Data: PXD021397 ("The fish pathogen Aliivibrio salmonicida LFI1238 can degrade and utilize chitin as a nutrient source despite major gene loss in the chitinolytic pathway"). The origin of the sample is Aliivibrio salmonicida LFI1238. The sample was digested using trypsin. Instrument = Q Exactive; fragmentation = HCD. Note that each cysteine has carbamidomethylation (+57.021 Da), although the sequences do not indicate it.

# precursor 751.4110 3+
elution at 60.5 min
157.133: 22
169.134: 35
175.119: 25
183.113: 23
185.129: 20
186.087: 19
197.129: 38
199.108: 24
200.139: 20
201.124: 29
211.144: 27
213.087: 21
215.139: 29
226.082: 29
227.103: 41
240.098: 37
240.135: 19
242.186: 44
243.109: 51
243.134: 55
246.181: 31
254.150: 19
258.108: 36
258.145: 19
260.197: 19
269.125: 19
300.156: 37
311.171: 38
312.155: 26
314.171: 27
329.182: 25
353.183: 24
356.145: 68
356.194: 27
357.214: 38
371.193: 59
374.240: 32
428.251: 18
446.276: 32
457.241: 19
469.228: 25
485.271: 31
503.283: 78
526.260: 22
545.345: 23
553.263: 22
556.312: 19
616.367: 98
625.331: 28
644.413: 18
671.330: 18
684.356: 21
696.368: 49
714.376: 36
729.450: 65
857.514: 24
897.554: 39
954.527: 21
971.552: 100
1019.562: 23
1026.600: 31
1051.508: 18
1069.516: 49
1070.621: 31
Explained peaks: 246.181 = y2 | 374.240 = y3 | 503.283 = y4 | 616.367 = y5 | 729.450 = y6 | 857.514 = y7 | 971.552 = y8 | 1070.621 = y9 | 357.214 = b4 | 428.251 = b5 | 485.271 = b6 | 556.312 = b7 | 714.376 = b9 | 1069.516 = b12 | 954.527 = y8-NH3 | 625.331 = b8-H2O | 696.368 = b9-H2O | 1051.508 = b12-H2O | 240.135 = GVT-H2O internal | 258.145 = GVT internal | 329.182 = GVTA internal | 353.183 = IEQ-H2O internal | 356.145 = PEE internal | 356.194 = NQI internal | 371.193 = IEQ internal | 469.228 = PEEL internal
Best candidate: VGVTAGASAPEELVNQIIEQVK (fairly high, 95%)
Molecular formula: C98H166N26O34
Theoretical neutral mass: 2251.2060 Da
Error: +2.3 ppm
Intensity explained: 49%
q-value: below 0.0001
Measured neutral mass: 2251.211 Da
Residues the ladder does not order: V1-T4, S8-A9, P10-E12, V21-K22